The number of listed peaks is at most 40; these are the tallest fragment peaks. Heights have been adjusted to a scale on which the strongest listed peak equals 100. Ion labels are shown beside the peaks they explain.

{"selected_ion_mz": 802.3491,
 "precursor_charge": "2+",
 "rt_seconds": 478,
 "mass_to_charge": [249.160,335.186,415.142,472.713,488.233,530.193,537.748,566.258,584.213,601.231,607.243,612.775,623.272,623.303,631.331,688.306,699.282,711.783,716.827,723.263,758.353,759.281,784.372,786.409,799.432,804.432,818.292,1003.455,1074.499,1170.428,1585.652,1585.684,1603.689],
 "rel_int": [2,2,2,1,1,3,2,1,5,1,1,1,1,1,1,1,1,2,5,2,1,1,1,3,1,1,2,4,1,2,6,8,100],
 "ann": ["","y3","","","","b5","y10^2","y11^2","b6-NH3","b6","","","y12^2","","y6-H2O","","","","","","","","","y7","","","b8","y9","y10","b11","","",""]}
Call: GDWNGAGC[Carbamidomethyl]HTNVSTK
Chance of being right: 90%
PTMs: carbamidomethylation on C8
Intensity explained: 17%
Source protein: Glutamine synthetase (GLN1, P32288)
Species: Saccharomyces cerevisiae

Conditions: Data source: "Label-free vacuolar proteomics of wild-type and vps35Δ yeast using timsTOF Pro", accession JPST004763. Origin (species): Saccharomyces cerevisiae. The enzyme used for digestion was trypsin. Instrument | timsTOF Pro.